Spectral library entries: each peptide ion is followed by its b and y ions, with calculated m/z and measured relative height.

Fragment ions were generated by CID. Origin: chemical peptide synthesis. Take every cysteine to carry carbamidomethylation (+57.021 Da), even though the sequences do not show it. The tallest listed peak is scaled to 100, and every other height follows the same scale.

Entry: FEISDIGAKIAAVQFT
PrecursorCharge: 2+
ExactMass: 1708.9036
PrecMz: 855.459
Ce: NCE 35
peaks:
  - productMz: 267.134
    rel: 2
    assignment: "y(2)"
  - productMz: 277.118
    rel: 2
    assignment: "b(2)"
  - productMz: 390.202
    rel: 1
    assignment: "b(3)"
  - productMz: 395.193
    rel: 4
    assignment: "y(3)"
  - productMz: 439.261
    rel: 1
    assignment: "y(8)²⁺"
  - productMz: 477.234
    rel: 1
    assignment: "b(4)"
  - productMz: 481.253
    rel: 1
    assignment: "b(9)²⁺"
  - productMz: 494.261
    rel: 2
    assignment: "y(4)"
  - productMz: 503.290
    rel: 1
    assignment: "y(10)²⁺"
  - productMz: 559.832
    rel: 1
    assignment: "y(11)²⁺"
  - productMz: 565.298
    rel: 3
    assignment: "y(5)"
  - productMz: 573.314
    rel: 3
    assignment: "b(11)²⁺"
  - productMz: 592.261
    rel: 5
    assignment: "b(5)"
  - productMz: 617.346
    rel: 2
    assignment: "y(12)²⁺"
  - productMz: 636.335
    rel: 2
    assignment: "y(6)"
  - productMz: 658.366
    rel: 8
    assignment: "b(13)²⁺"
  - productMz: 705.345
    rel: 6
    assignment: "b(6)"
  - productMz: 717.404
    rel: 5
    assignment: "y(14)²⁺"
  - productMz: 722.396
    rel: 17
    assignment: "b(14)²⁺"
  - productMz: 749.419
    rel: 5
    assignment: "y(7)"
  - productMz: 762.367
    rel: 3
    assignment: "b(7)"
  - productMz: 781.925
    rel: 22
    assignment: "y(15)²⁺"
  - productMz: 795.930
    rel: 100
    assignment: "b(15)²⁺"
  - productMz: 833.404
    rel: 38
    assignment: "b(8)"
  - productMz: 877.514
    rel: 3
    assignment: "y(8)"
  - productMz: 948.551
    rel: 1
    assignment: "y(9)"
  - productMz: 961.499
    rel: 2
    assignment: "b(9)"
  - productMz: 1005.573
    rel: 8
    assignment: "y(10)"
  - productMz: 1074.583
    rel: 3
    assignment: "b(10)"
  - productMz: 1118.657
    rel: 7
    assignment: "y(11)"
  - productMz: 1145.620
    rel: 13
    assignment: "b(11)"
  - productMz: 1216.657
    rel: 7
    assignment: "b(12)"
  - productMz: 1233.684
    rel: 1
    assignment: "y(12)"
  - productMz: 1315.726
    rel: 20
    assignment: "b(13)"
  - productMz: 1320.716
    rel: 2
    assignment: "y(13)"
  - productMz: 1433.800
    rel: 1
    assignment: "y(14)"
  - productMz: 1443.784
    rel: 3
    assignment: "b(14)"
  - productMz: 1590.853
    rel: 1
    assignment: "b(15)"

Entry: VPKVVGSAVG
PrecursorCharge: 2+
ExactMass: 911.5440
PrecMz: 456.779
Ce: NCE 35
peaks:
  - productMz: 175.108
    rel: 10
    assignment: "y(2)"
  - productMz: 197.128
    rel: 2
    assignment: "b(2)"
  - productMz: 246.145
    rel: 1
    assignment: "y(3)"
  - productMz: 262.184
    rel: 1
    assignment: "b(5)²⁺"
  - productMz: 290.694
    rel: 1
    assignment: "b(6)²⁺"
  - productMz: 325.223
    rel: 4
    assignment: "b(3)"
  - productMz: 333.177
    rel: 1
    assignment: "y(4)"
  - productMz: 334.211
    rel: 1
    assignment: "b(7)²⁺"
  - productMz: 358.719
    rel: 1
    assignment: "y(8)²⁺"
  - productMz: 369.729
    rel: 33
    assignment: "b(8)²⁺"
  - productMz: 390.198
    rel: 8
    assignment: "y(5)"
  - productMz: 407.245
    rel: 43
    assignment: "y(9)²⁺"
  - productMz: 419.263
    rel: 100
    assignment: "b(9)²⁺"
  - productMz: 424.292
    rel: 8
    assignment: "b(4)"
  - productMz: 489.267
    rel: 4
    assignment: "y(6)"
  - productMz: 523.360
    rel: 20
    assignment: "b(5)"
  - productMz: 580.382
    rel: 3
    assignment: "b(6)"
  - productMz: 588.335
    rel: 3
    assignment: "y(7)"
  - productMz: 667.414
    rel: 5
    assignment: "b(7)"
  - productMz: 716.430
    rel: 8
    assignment: "y(8)"
  - productMz: 738.451
    rel: 66
    assignment: "b(8)"
  - productMz: 813.483
    rel: 7
    assignment: "y(9)"
  - productMz: 837.519
    rel: 1
    assignment: "b(9)"

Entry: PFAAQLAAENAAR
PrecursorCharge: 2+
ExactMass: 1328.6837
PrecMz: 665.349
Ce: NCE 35
peaks:
  - productMz: 245.128
    rel: 11
    assignment: "b(2)"
  - productMz: 246.156
    rel: 3
    assignment: "y(2)"
  - productMz: 316.162
    rel: 24
    assignment: "y(6)²⁺"
  - productMz: 316.166
    rel: 24
    assignment: "b(3)"
  - productMz: 317.193
    rel: 5
    assignment: "y(3)"
  - productMz: 351.680
    rel: 1
    assignment: "y(7)²⁺"
  - productMz: 387.203
    rel: 16
    assignment: "b(4)"
  - productMz: 408.222
    rel: 1
    assignment: "y(8)²⁺"
  - productMz: 431.236
    rel: 17
    assignment: "y(4)"
  - productMz: 472.251
    rel: 1
    assignment: "y(9)²⁺"
  - productMz: 507.770
    rel: 1
    assignment: "y(10)²⁺"
  - productMz: 515.261
    rel: 24
    assignment: "b(5)"
  - productMz: 543.289
    rel: 2
    assignment: "y(11)²⁺"
  - productMz: 560.279
    rel: 25
    assignment: "y(5)"
  - productMz: 628.345
    rel: 35
    assignment: "b(6)"
  - productMz: 631.316
    rel: 53
    assignment: "y(6)"
  - productMz: 699.382
    rel: 20
    assignment: "b(7)"
  - productMz: 702.353
    rel: 100
    assignment: "y(7)"
  - productMz: 770.420
    rel: 11
    assignment: "b(8)"
  - productMz: 815.437
    rel: 67
    assignment: "y(8)"
  - productMz: 899.462
    rel: 9
    assignment: "b(9)"
  - productMz: 943.496
    rel: 44
    assignment: "y(9)"
  - productMz: 1013.505
    rel: 3
    assignment: "b(10)"
  - productMz: 1014.533
    rel: 30
    assignment: "y(10)"
  - productMz: 1084.542
    rel: 5
    assignment: "b(11)"
  - productMz: 1085.570
    rel: 40
    assignment: "y(11)"
  - productMz: 1155.579
    rel: 4
    assignment: "b(12)"
  - productMz: 1232.638
    rel: 3
    assignment: "y(12)"

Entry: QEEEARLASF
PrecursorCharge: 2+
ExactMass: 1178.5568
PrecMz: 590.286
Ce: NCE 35
peaks:
  - productMz: 166.086
    rel: 4
    assignment: "y(1)"
  - productMz: 253.118
    rel: 100
    assignment: "y(2)"
  - productMz: 258.108
    rel: 11
    assignment: "b(2)"
  - productMz: 297.174
    rel: 1
    assignment: "y(5)²⁺"
  - productMz: 324.155
    rel: 9
    assignment: "y(3)"
  - productMz: 372.170
    rel: 1
    assignment: "b(6)²⁺"
  - productMz: 387.151
    rel: 6
    assignment: "b(3)"
  - productMz: 397.214
    rel: 2
    assignment: "y(7)²⁺"
  - productMz: 428.712
    rel: 6
    assignment: "b(7)²⁺"
  - productMz: 437.239
    rel: 13
    assignment: "y(4)"
  - productMz: 461.735
    rel: 6
    assignment: "y(8)²⁺"
  - productMz: 464.230
    rel: 25
    assignment: "b(8)²⁺"
  - productMz: 507.746
    rel: 54
    assignment: "b(9)²⁺"
  - productMz: 516.194
    rel: 8
    assignment: "b(4)"
  - productMz: 526.256
    rel: 2
    assignment: "y(9)²⁺"
  - productMz: 587.231
    rel: 1
    assignment: "b(5)"
  - productMz: 593.341
    rel: 3
    assignment: "y(5)"
  - productMz: 664.378
    rel: 43
    assignment: "y(6)"
  - productMz: 743.332
    rel: 9
    assignment: "b(6)"
  - productMz: 793.420
    rel: 25
    assignment: "y(7)"
  - productMz: 856.416
    rel: 10
    assignment: "b(7)"
  - productMz: 922.463
    rel: 35
    assignment: "y(8)"
  - productMz: 927.453
    rel: 45
    assignment: "b(8)"
  - productMz: 1014.485
    rel: 6
    assignment: "b(9)"
  - productMz: 1051.505
    rel: 4
    assignment: "y(9)"

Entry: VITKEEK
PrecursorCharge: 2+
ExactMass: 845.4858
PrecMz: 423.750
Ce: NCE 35
peaks:
  - productMz: 147.113
    rel: 12
    assignment: "y(1)"
  - productMz: 213.160
    rel: 16
    assignment: "b(2)"
  - productMz: 267.150
    rel: 1
    assignment: "y(4)²⁺"
  - productMz: 276.155
    rel: 19
    assignment: "y(2)"
  - productMz: 286.176
    rel: 6
    assignment: "b(5)²⁺"
  - productMz: 314.207
    rel: 8
    assignment: "b(3)"
  - productMz: 374.216
    rel: 12
    assignment: "y(6)²⁺"
  - productMz: 405.198
    rel: 100
    assignment: "y(3)"
  - productMz: 442.302
    rel: 25
    assignment: "b(4)"
  - productMz: 533.293
    rel: 10
    assignment: "y(4)"
  - productMz: 571.345
    rel: 31
    assignment: "b(5)"
  - productMz: 634.341
    rel: 68
    assignment: "y(5)"
  - productMz: 700.388
    rel: 14
    assignment: "b(6)"
  - productMz: 747.425
    rel: 8
    assignment: "y(6)"

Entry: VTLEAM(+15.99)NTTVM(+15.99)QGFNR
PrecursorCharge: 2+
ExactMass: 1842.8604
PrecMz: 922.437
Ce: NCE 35
peaks:
  - productMz: 289.162
    rel: 6
    assignment: "y(2)"
  - productMz: 314.207
    rel: 1
    assignment: "b(3)"
  - productMz: 436.230
    rel: 5
    assignment: "y(3)"
  - productMz: 443.250
    rel: 5
    assignment: "b(4)"
  - productMz: 484.735
    rel: 1
    assignment: "y(8)²⁺"
  - productMz: 493.252
    rel: 24
    assignment: "y(4)"
  - productMz: 514.287
    rel: 3
    assignment: "b(5)"
  - productMz: 535.258
    rel: 1
    assignment: "y(9)²⁺"
  - productMz: 592.280
    rel: 1
    assignment: "y(10)²⁺"
  - productMz: 621.310
    rel: 27
    assignment: "y(5)"
  - productMz: 661.323
    rel: 7
    assignment: "b(6)"
  - productMz: 665.798
    rel: 1
    assignment: "y(11)²⁺"
  - productMz: 701.316
    rel: 9
    assignment: "y(12)²⁺"
  - productMz: 765.837
    rel: 9
    assignment: "y(13)²⁺"
  - productMz: 768.346
    rel: 100
    assignment: "y(6)"
  - productMz: 775.365
    rel: 8
    assignment: "b(7)"
  - productMz: 822.379
    rel: 29
    assignment: "y(14)²⁺"
  - productMz: 867.414
    rel: 27
    assignment: "y(7)"
  - productMz: 872.903
    rel: 7
    assignment: "y(15)²⁺"
  - productMz: 876.413
    rel: 14
    assignment: "b(8)"
  - productMz: 968.462
    rel: 43
    assignment: "y(8)"
  - productMz: 977.461
    rel: 5
    assignment: "b(9)"
  - productMz: 1069.510
    rel: 19
    assignment: "y(9)"
  - productMz: 1076.529
    rel: 21
    assignment: "b(10)"
  - productMz: 1183.552
    rel: 23
    assignment: "y(10)"
  - productMz: 1223.565
    rel: 10
    assignment: "b(11)"
  - productMz: 1330.588
    rel: 16
    assignment: "y(11)"
  - productMz: 1351.623
    rel: 12
    assignment: "b(12)"
  - productMz: 1401.625
    rel: 18
    assignment: "y(12)"
  - productMz: 1408.645
    rel: 4
    assignment: "b(13)"
  - productMz: 1530.667
    rel: 2
    assignment: "y(13)"
  - productMz: 1555.713
    rel: 8
    assignment: "b(14)"
  - productMz: 1643.752
    rel: 1
    assignment: "y(14)"
  - productMz: 1669.756
    rel: 5
    assignment: "b(15)"

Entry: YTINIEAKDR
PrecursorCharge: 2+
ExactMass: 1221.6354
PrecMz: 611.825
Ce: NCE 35
peaks:
  - productMz: 175.119
    rel: 6
    assignment: "y(1)"
  - productMz: 265.118
    rel: 17
    assignment: "b(2)"
  - productMz: 290.146
    rel: 11
    assignment: "y(2)"
  - productMz: 309.664
    rel: 1
    assignment: "y(5)²⁺"
  - productMz: 366.206
    rel: 3
    assignment: "y(6)²⁺"
  - productMz: 378.202
    rel: 2
    assignment: "b(3)"
  - productMz: 418.241
    rel: 12
    assignment: "y(3)"
  - productMz: 423.227
    rel: 17
    assignment: "y(7)²⁺"
  - productMz: 467.256
    rel: 1
    assignment: "b(8)²⁺"
  - productMz: 479.769
    rel: 100
    assignment: "y(8)²⁺"
  - productMz: 489.278
    rel: 47
    assignment: "y(4)"
  - productMz: 492.245
    rel: 16
    assignment: "b(4)"
  - productMz: 524.769
    rel: 1
    assignment: "b(9)²⁺"
  - productMz: 530.293
    rel: 46
    assignment: "y(9)²⁺"
  - productMz: 605.329
    rel: 2
    assignment: "b(5)"
  - productMz: 618.321
    rel: 72
    assignment: "y(5)"
  - productMz: 731.405
    rel: 56
    assignment: "y(6)"
  - productMz: 734.372
    rel: 5
    assignment: "b(6)"
  - productMz: 805.409
    rel: 2
    assignment: "b(7)"
  - productMz: 845.448
    rel: 99
    assignment: "y(7)"
  - productMz: 933.504
    rel: 2
    assignment: "b(8)"
  - productMz: 958.532
    rel: 46
    assignment: "y(8)"
  - productMz: 1048.531
    rel: 26
    assignment: "b(9)"
  - productMz: 1059.579
    rel: 4
    assignment: "y(9)"

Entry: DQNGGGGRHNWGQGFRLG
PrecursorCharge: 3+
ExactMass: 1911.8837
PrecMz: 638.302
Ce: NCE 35
peaks:
  - productMz: 189.123
    rel: 1
    assignment: "y(2)"
  - productMz: 244.093
    rel: 8
    assignment: "b(2)"
  - productMz: 275.161
    rel: 1
    assignment: "y(5)²⁺"
  - productMz: 339.190
    rel: 1
    assignment: "y(6)²⁺"
  - productMz: 345.224
    rel: 2
    assignment: "y(3)"
  - productMz: 358.136
    rel: 5
    assignment: "b(3)"
  - productMz: 415.157
    rel: 2
    assignment: "b(4)"
  - productMz: 440.194
    rel: 2
    assignment: "b(9)²⁺"
  - productMz: 472.179
    rel: 2
    assignment: "b(5)"
  - productMz: 492.293
    rel: 2
    assignment: "y(4)"
  - productMz: 497.216
    rel: 12
    assignment: "b(10)²⁺"
  - productMz: 517.762
    rel: 6
    assignment: "y(9)²⁺"
  - productMz: 529.200
    rel: 3
    assignment: "b(6)"
  - productMz: 549.314
    rel: 9
    assignment: "y(5)"
  - productMz: 586.291
    rel: 9
    assignment: "y(10)²⁺"
  - productMz: 590.256
    rel: 14
    assignment: "b(11)²⁺"
  - productMz: 618.766
    rel: 15
    assignment: "b(12)²⁺"
  - productMz: 664.342
    rel: 2
    assignment: "y(11)²⁺"
  - productMz: 677.373
    rel: 6
    assignment: "y(6)"
  - productMz: 682.796
    rel: 4
    assignment: "b(13)²⁺"
  - productMz: 692.853
    rel: 3
    assignment: "y(12)²⁺"
  - productMz: 711.306
    rel: 4
    assignment: "b(14)²⁺"
  - productMz: 721.363
    rel: 11
    assignment: "y(13)²⁺"
  - productMz: 734.394
    rel: 21
    assignment: "y(7)"
  - productMz: 742.323
    rel: 3
    assignment: "b(8)"
  - productMz: 749.874
    rel: 23
    assignment: "y(14)²⁺"
  - productMz: 778.385
    rel: 33
    assignment: "y(15)²⁺"
  - productMz: 784.841
    rel: 7
    assignment: "b(15)²⁺"
  - productMz: 835.406
    rel: 100
    assignment: "y(16)²⁺"
  - productMz: 862.891
    rel: 4
    assignment: "b(16)²⁺"
  - productMz: 879.382
    rel: 4
    assignment: "b(9)"
  - productMz: 899.436
    rel: 2
    assignment: "y(17)²⁺"
  - productMz: 919.433
    rel: 3
    assignment: "b(17)²⁺"
  - productMz: 920.474
    rel: 7
    assignment: "y(8)"
  - productMz: 993.424
    rel: 1
    assignment: "b(10)"
  - productMz: 1034.517
    rel: 3
    assignment: "y(9)"
  - productMz: 1171.576
    rel: 1
    assignment: "y(10)"
  - productMz: 1179.504
    rel: 1
    assignment: "b(11)"
  - productMz: 1236.525
    rel: 1
    assignment: "b(12)"

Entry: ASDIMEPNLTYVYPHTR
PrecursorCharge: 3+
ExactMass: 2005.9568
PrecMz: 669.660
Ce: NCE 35
peaks:
  - productMz: 207.116
    rel: 1
    assignment: "y(3)²⁺"
  - productMz: 274.103
    rel: 7
    assignment: "b(3)"
  - productMz: 276.167
    rel: 1
    assignment: "y(2)"
  - productMz: 337.174
    rel: 1
    assignment: "y(5)²⁺"
  - productMz: 386.709
    rel: 1
    assignment: "y(6)²⁺"
  - productMz: 387.187
    rel: 9
    assignment: "b(4)"
  - productMz: 413.226
    rel: 1
    assignment: "y(3)"
  - productMz: 468.240
    rel: 1
    assignment: "y(7)²⁺"
  - productMz: 510.278
    rel: 6
    assignment: "y(4)"
  - productMz: 518.228
    rel: 9
    assignment: "b(5)"
  - productMz: 575.306
    rel: 1
    assignment: "y(9)²⁺"
  - productMz: 632.328
    rel: 1
    assignment: "y(10)²⁺"
  - productMz: 647.271
    rel: 12
    assignment: "b(6)"
  - productMz: 673.342
    rel: 2
    assignment: "y(5)"
  - productMz: 680.854
    rel: 32
    assignment: "y(11)²⁺"
  - productMz: 744.323
    rel: 1
    assignment: "b(7)"
  - productMz: 745.375
    rel: 36
    assignment: "y(12)²⁺"
  - productMz: 772.410
    rel: 3
    assignment: "y(6)"
  - productMz: 810.896
    rel: 100
    assignment: "y(13)²⁺"
  - productMz: 867.438
    rel: 12
    assignment: "y(14)²⁺"
  - productMz: 916.930
    rel: 1
    assignment: "b(16)²⁺"
  - productMz: 924.951
    rel: 24
    assignment: "y(15)²⁺"
  - productMz: 935.473
    rel: 2
    assignment: "y(7)"
  - productMz: 968.467
    rel: 1
    assignment: "y(16)²⁺"
  - productMz: 971.450
    rel: 1
    assignment: "b(9)"
  - productMz: 1036.521
    rel: 2
    assignment: "y(8)"
  - productMz: 1072.498
    rel: 1
    assignment: "b(10)"
  - productMz: 1149.605
    rel: 1
    assignment: "y(9)"
  - productMz: 1235.561
    rel: 1
    assignment: "b(11)"
  - productMz: 1263.648
    rel: 1
    assignment: "y(10)"
  - productMz: 1334.630
    rel: 1
    assignment: "b(12)"
  - productMz: 1360.701
    rel: 1
    assignment: "y(11)"

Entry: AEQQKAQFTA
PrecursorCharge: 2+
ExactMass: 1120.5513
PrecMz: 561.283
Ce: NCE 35
peaks:
  - productMz: 191.103
    rel: 14
    assignment: "y(2)"
  - productMz: 201.087
    rel: 5
    assignment: "b(2)"
  - productMz: 293.153
    rel: 1
    assignment: "b(5)²⁺"
  - productMz: 329.146
    rel: 9
    assignment: "b(3)"
  - productMz: 333.184
    rel: 1
    assignment: "y(6)²⁺"
  - productMz: 338.171
    rel: 21
    assignment: "y(3)"
  - productMz: 392.701
    rel: 1
    assignment: "b(7)²⁺"
  - productMz: 397.214
    rel: 1
    assignment: "y(7)²⁺"
  - productMz: 457.204
    rel: 20
    assignment: "b(4)"
  - productMz: 461.243
    rel: 52
    assignment: "y(8)²⁺"
  - productMz: 466.230
    rel: 27
    assignment: "y(4)"
  - productMz: 466.235
    rel: 27
    assignment: "b(8)²⁺"
  - productMz: 516.759
    rel: 100
    assignment: "b(9)²⁺"
  - productMz: 525.764
    rel: 3
    assignment: "y(9)²⁺"
  - productMz: 537.267
    rel: 12
    assignment: "y(5)"
  - productMz: 585.299
    rel: 16
    assignment: "b(5)"
  - productMz: 656.336
    rel: 17
    assignment: "b(6)"
  - productMz: 665.362
    rel: 16
    assignment: "y(6)"
  - productMz: 784.395
    rel: 54
    assignment: "b(7)"
  - productMz: 793.420
    rel: 14
    assignment: "y(7)"
  - productMz: 921.479
    rel: 8
    assignment: "y(8)"
  - productMz: 931.463
    rel: 41
    assignment: "b(8)"
  - productMz: 1032.511
    rel: 1
    assignment: "b(9)"
  - productMz: 1050.521
    rel: 1
    assignment: "y(9)"

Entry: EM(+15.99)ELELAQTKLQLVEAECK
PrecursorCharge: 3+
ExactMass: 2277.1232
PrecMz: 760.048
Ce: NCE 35
peaks:
  - productMz: 254.115
    rel: 1
    assignment: "y(4)²⁺"
  - productMz: 277.085
    rel: 2
    assignment: "b(2)"
  - productMz: 307.143
    rel: 11
    assignment: "y(2)"
  - productMz: 368.171
    rel: 2
    assignment: "y(6)²⁺"
  - productMz: 406.128
    rel: 3
    assignment: "b(3)"
  - productMz: 424.713
    rel: 2
    assignment: "y(7)²⁺"
  - productMz: 436.186
    rel: 8
    assignment: "y(3)"
  - productMz: 488.742
    rel: 5
    assignment: "y(8)²⁺"
  - productMz: 507.223
    rel: 24
    assignment: "y(4)"
  - productMz: 519.212
    rel: 3
    assignment: "b(4)"
  - productMz: 545.284
    rel: 5
    assignment: "y(9)²⁺"
  - productMz: 595.292
    rel: 4
    assignment: "b(10)²⁺"
  - productMz: 609.332
    rel: 25
    assignment: "y(10)²⁺"
  - productMz: 636.266
    rel: 52
    assignment: "y(5)"
  - productMz: 648.255
    rel: 4
    assignment: "b(5)"
  - productMz: 651.834
    rel: 8
    assignment: "b(11)²⁺"
  - productMz: 659.855
    rel: 43
    assignment: "y(11)²⁺"
  - productMz: 715.863
    rel: 29
    assignment: "b(12)²⁺"
  - productMz: 723.885
    rel: 52
    assignment: "y(12)²⁺"
  - productMz: 735.334
    rel: 59
    assignment: "y(6)"
  - productMz: 772.405
    rel: 5
    assignment: "b(13)²⁺"
  - productMz: 815.945
    rel: 100
    assignment: "y(14)²⁺"
  - productMz: 821.940
    rel: 4
    assignment: "b(14)²⁺"
  - productMz: 832.376
    rel: 4
    assignment: "b(7)"
  - productMz: 848.418
    rel: 49
    assignment: "y(7)"
  - productMz: 880.467
    rel: 90
    assignment: "y(15)²⁺"
  - productMz: 886.461
    rel: 4
    assignment: "b(15)²⁺"
  - productMz: 921.979
    rel: 5
    assignment: "b(16)²⁺"
  - productMz: 937.009
    rel: 15
    assignment: "y(16)²⁺"
  - productMz: 960.434
    rel: 8
    assignment: "b(8)"
  - productMz: 976.477
    rel: 27
    assignment: "y(8)"
  - productMz: 986.501
    rel: 4
    assignment: "b(17)²⁺"
  - productMz: 1001.530
    rel: 28
    assignment: "y(17)²⁺"
  - productMz: 1061.482
    rel: 2
    assignment: "b(9)"
  - productMz: 1075.048
    rel: 2
    assignment: "y(18)²⁺"
  - productMz: 1089.561
    rel: 15
    assignment: "y(9)"
  - productMz: 1189.577
    rel: 2
    assignment: "b(10)"
  - productMz: 1217.656
    rel: 2
    assignment: "y(10)"
  - productMz: 1302.661
    rel: 1
    assignment: "b(11)"
  - productMz: 1318.703
    rel: 3
    assignment: "y(11)"
  - productMz: 1430.720
    rel: 1
    assignment: "b(12)"
  - productMz: 1446.762
    rel: 1
    assignment: "y(12)"
  - productMz: 1543.804
    rel: 1
    assignment: "b(13)"

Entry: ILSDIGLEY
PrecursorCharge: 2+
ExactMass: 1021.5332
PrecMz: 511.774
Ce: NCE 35
peaks:
  - productMz: 182.081
    rel: 51
    assignment: "y(1)"
  - productMz: 227.175
    rel: 4
    assignment: "b(2)"
  - productMz: 311.124
    rel: 23
    assignment: "y(2)"
  - productMz: 314.207
    rel: 2
    assignment: "b(3)"
  - productMz: 424.208
    rel: 8
    assignment: "y(3)"
  - productMz: 429.234
    rel: 18
    assignment: "b(4)"
  - productMz: 481.229
    rel: 71
    assignment: "y(4)"
  - productMz: 542.318
    rel: 78
    assignment: "b(5)"
  - productMz: 594.313
    rel: 11
    assignment: "y(5)"
  - productMz: 599.340
    rel: 10
    assignment: "b(6)"
  - productMz: 709.340
    rel: 4
    assignment: "y(6)"
  - productMz: 712.424
    rel: 50
    assignment: "b(7)"
  - productMz: 796.372
    rel: 4
    assignment: "y(7)"
  - productMz: 841.467
    rel: 100
    assignment: "b(8)"
  - productMz: 909.456
    rel: 1
    assignment: "y(8)"